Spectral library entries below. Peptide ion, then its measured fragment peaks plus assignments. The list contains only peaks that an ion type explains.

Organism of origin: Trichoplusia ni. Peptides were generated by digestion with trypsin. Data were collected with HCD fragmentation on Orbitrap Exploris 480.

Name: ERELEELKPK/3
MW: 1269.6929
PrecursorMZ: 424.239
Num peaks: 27
129.102 100 y1-H2O
130.086 16 y1-NH3
147.113 29 y1
226.154 21 y2-H2O
242.186 7 LK internal
243.175 10 y4^2
244.165 69 y2
269.124 6 b2-NH3
286.151 8 b2
298.692 9 y5-H2O^2
363.213 7 y6-H2O^2
372.260 19 y3
387.198 13 a3
397.182 19 b3-H2O
415.194 53 b3
485.345 17 y4
500.283 15 a4
510.266 20 b4-H2O
528.277 48 b4
596.376 6 y5-H2O
614.387 20 y5
629.326 9 a5
639.311 7 b5-H2O
657.320 35 b5
768.356 7 b6-H2O
786.362 23 b6
899.447 9 b7
Posterior probability: 0.99

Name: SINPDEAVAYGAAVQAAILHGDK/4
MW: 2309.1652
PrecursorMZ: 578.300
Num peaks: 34
129.102 9 y1-H2O
136.076 100 imm. Y
143.118 17 AV-CO internal
171.113 8 AV internal
173.128 81 a2
200.103 26 QA internal
201.123 26 b2
221.092 13 YG internal
228.135 9 y6^3
292.129 23 AYG internal
299.171 15 AVQ internal
315.166 8 b3
319.161 16 y3
342.129 11 PDE internal
363.166 14 AYGA internal
413.167 23 PDEA internal
456.220 25 y4
467.758 8 y9-H2O^2
468.253 13 y9-NH3^2
526.299 11 y10^2
569.305 25 y5
597.336 9 y12^2
625.846 21 y13^2
682.388 18 y6
707.378 12 y14^2
709.316 14 b7-H2O
727.326 20 b7
753.425 28 y7
824.462 51 y8
935.497 25 y9-NH3
952.522 51 y9
1051.589 18 y10
1122.627 15 y11
1250.688 11 y13
Posterior probability: 0.99

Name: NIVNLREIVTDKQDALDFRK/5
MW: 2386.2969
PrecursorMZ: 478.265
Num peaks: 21
120.081 39 imm. F
129.102 71 y1-H2O
130.086 28 y1-NH3
147.113 29 y1
200.139 100 a2
225.644 48 y3^2
375.218 14 y6^2
446.233 13 y11^3
450.282 59 y3
560.808 14 y9^2
565.308 60 y4
618.326 13 y10^2
618.826 15 y10^2 M+1
649.694 13 y16^3
668.845 49 y11^2
678.395 23 y5
687.709 45 y17^3
718.382 22 y12^2
749.430 21 y6
864.460 26 y7
992.517 19 y8
Posterior probability: 0.99